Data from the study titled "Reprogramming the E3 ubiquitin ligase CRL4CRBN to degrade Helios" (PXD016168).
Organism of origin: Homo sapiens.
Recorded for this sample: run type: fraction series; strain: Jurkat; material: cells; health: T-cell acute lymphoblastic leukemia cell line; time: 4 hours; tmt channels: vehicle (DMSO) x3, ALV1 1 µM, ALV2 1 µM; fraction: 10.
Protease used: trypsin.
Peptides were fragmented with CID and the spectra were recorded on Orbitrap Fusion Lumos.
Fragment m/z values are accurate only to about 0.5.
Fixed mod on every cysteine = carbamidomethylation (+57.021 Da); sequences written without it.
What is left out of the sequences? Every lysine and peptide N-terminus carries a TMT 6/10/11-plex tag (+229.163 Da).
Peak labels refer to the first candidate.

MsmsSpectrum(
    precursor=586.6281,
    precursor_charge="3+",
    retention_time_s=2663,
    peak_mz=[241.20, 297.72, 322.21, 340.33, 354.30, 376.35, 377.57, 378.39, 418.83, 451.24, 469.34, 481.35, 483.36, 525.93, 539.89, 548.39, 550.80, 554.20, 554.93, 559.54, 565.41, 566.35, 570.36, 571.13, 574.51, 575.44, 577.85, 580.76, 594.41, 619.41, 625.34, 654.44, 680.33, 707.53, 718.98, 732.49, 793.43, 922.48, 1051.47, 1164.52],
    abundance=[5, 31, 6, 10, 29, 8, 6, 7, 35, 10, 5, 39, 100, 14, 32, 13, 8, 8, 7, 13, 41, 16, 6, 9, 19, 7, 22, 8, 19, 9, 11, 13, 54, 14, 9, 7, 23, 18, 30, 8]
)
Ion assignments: 322.21 is y2 | 451.24 is y3 | 680.33 is y5 | 793.43 is y6 | 922.48 is y7 | 1051.47 is y8 | 1164.52 is y9 | 481.35 is b2 | 241.20 is b2 2+ | 594.41 is b3 | 297.72 is b3 2+ | 707.53 is b4 | 354.30 is b4 2+ | 418.83 is b5 2+ | 483.36 is b6 2+ | 539.89 is b7 2+ | 654.44 is b9 2+ | 718.98 is b10 2+ | 580.76 is precursor-H2O 3+
Best candidate: NHLIEEINDEM[Oxidation]R
Estimated confidence: very strong, 99%
Modifications: oxidation on M11; Molecular formula: C70[13C]4H121N20[15N]O26S; Calculated monoisotopic mass: 1756.8617 Da; Mass error: +0.4 ppm; Explained intensity: 66%; Neutral mass: 1756.862 Da; Residues the ladder does not order: N1-H2, N8-D9, M11-R12